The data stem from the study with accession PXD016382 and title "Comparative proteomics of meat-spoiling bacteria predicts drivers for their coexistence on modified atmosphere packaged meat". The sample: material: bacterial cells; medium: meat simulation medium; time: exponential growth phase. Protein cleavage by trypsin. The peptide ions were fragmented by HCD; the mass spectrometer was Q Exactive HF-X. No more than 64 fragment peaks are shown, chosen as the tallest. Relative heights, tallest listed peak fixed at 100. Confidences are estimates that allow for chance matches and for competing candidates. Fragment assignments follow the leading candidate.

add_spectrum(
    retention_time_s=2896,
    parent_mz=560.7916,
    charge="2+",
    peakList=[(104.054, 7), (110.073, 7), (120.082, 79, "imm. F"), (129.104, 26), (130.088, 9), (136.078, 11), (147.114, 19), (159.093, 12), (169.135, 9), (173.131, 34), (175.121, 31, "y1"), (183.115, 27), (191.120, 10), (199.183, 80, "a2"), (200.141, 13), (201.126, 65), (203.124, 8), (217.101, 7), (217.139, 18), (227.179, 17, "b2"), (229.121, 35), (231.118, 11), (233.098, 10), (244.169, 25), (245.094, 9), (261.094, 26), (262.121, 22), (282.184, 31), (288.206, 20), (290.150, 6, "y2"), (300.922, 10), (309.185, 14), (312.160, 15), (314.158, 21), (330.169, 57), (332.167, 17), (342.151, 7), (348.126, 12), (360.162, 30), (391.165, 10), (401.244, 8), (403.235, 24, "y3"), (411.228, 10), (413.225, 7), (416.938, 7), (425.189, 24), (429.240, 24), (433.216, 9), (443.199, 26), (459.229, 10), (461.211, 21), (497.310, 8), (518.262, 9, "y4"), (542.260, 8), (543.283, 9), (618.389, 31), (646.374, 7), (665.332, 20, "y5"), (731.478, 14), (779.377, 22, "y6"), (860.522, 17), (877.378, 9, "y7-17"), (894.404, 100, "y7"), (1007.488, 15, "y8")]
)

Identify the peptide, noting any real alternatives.
LLN[+0.9840]NFDIDR
Confidence: firm, 98%

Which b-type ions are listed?
b2.